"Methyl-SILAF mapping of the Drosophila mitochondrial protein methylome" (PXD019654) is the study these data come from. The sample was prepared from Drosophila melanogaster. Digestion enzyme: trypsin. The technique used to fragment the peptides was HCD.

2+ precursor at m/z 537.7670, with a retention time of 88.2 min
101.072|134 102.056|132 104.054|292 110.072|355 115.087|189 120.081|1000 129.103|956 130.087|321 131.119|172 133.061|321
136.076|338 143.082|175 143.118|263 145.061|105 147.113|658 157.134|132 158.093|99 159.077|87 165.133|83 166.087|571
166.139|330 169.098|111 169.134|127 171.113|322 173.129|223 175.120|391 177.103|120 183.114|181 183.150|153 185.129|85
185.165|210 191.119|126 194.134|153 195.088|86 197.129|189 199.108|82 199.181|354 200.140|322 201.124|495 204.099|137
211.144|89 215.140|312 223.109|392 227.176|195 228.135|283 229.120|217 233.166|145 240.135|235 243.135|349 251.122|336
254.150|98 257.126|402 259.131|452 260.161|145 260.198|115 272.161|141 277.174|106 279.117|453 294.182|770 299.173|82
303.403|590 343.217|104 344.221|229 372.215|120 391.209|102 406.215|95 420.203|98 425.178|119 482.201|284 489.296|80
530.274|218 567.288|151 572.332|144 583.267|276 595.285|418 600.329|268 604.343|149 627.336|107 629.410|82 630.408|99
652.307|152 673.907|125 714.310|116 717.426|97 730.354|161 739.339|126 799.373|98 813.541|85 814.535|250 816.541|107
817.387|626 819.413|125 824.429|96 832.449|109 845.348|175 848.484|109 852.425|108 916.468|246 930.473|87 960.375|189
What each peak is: 166.087 [y1]; 223.109 [y2]; 530.274 [y5]; 730.354 [y7]; 817.387 [y8]; 930.473 [y9]; 145.061 [b2]; 739.339 [b8]; 852.425 [b9]; 799.373 [y8-H2O]; 240.135 [b3-H2O]; 824.429 [a9]; 102.056 [immonium E]; 110.072 [immonium H]; 120.081 [immonium F]
Candidate sequences:
  GSISAEHGIGF	high
Mods: none
Elemental formula: C47H71N13O16
Precursor error: +4.9 ppm
Cleavages seen: 7 of 10
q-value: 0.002
Order taken from the database: G1-S2, A5-E6, H7-G8